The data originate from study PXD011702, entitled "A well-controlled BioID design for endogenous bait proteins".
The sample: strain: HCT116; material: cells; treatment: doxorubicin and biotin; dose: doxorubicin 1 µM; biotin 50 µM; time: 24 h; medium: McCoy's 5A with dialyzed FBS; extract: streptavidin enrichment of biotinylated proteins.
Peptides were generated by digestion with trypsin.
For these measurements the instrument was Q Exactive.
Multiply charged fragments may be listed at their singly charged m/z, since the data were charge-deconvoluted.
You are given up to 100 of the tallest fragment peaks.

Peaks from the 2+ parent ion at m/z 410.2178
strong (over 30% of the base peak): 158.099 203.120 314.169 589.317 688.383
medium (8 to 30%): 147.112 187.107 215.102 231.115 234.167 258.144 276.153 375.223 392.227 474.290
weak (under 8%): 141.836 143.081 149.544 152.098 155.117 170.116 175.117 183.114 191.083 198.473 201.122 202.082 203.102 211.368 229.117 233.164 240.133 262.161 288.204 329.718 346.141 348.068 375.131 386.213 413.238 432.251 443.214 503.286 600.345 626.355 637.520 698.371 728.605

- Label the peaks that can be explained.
  y1 (147.112) | VD-CO internal (187.107) | VE-CO internal (201.122) | a2 (203.120) | VD internal (215.102) | VE internal (229.117) | b2 (231.115) | y2-H2O (258.144) | y2 (276.153) | VDV internal (314.169) | b3 (346.141) | y3 (375.223) | VDVV internal (413.238) | DVVE internal (443.214) | y4 (474.290) | y5 (589.317) | y6 (688.383)

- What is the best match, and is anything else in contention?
  MVDVVEK
Confidence: very strong, 99%
Next best: none

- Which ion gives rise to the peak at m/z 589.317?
  It is y5 at m/z 589.317: the last 5 residues (DVVEK), charge 1+.

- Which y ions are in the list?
  y1, y2, y3, y4, y5 and y6.

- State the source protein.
  DNA replication licensing factor MCM7 (MCM7, P33993), residues 621 to 627.

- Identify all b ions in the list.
  b2 and b3.